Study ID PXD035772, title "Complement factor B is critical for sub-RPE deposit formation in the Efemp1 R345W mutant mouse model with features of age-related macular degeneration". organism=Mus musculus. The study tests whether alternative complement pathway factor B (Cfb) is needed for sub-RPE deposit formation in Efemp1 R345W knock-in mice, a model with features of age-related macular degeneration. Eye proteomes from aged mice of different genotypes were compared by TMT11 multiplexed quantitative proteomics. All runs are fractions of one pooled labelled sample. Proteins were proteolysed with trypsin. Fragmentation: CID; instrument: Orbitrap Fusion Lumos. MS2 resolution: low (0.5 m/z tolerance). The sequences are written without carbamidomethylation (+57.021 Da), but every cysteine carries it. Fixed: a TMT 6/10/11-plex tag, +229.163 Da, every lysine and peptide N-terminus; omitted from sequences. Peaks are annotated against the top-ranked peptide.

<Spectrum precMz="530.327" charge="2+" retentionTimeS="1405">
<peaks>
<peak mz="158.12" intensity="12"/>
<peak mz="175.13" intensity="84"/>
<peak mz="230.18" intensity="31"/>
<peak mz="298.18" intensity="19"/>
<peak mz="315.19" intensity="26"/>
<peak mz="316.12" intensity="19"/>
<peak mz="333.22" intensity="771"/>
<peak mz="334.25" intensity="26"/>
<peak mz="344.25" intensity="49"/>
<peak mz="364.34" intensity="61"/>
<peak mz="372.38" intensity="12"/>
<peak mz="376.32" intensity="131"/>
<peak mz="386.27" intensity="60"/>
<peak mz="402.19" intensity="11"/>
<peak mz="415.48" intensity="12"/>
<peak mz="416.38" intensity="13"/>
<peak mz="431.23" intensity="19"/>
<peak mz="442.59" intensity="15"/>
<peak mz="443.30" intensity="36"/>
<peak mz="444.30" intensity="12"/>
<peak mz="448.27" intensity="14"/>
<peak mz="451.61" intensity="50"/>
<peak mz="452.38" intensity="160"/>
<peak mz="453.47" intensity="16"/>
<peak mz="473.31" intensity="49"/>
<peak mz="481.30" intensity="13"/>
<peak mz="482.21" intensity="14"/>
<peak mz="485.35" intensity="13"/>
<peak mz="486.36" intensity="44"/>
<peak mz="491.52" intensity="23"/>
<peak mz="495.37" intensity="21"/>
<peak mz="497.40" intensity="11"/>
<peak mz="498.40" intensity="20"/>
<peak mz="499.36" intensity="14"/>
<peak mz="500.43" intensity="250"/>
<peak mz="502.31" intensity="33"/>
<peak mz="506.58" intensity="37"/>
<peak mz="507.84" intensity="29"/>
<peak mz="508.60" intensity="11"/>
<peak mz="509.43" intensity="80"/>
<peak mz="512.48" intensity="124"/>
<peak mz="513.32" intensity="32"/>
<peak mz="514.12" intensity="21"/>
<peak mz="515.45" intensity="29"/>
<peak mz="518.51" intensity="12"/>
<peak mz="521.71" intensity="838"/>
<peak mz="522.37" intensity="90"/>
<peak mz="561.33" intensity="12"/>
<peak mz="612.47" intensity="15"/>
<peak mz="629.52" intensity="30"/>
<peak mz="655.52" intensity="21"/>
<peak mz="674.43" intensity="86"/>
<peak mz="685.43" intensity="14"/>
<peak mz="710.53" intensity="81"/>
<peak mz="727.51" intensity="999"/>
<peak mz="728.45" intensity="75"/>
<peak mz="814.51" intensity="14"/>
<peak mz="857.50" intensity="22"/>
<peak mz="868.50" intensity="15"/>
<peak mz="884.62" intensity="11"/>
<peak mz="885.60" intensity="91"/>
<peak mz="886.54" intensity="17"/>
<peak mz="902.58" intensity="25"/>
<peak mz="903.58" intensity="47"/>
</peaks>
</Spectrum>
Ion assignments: y1 at 175.13 | y3-H2O at 315.19 | y3 at 333.22 | b1 at 386.27 | parent-H2O^2 at 521.71 | y6 at 674.43 | b4-NH3 at 710.53 | b4 at 727.51 | b4 M+1 at 728.45 | b6 at 885.60 | b6 M+1 at 886.54
Leading candidate: RLLDSAR, probability 0.80; alternatively RIIDSAR, probability 0.20
Leucine and isoleucine cannot be told apart here.
Observed mass: 1058.639 Da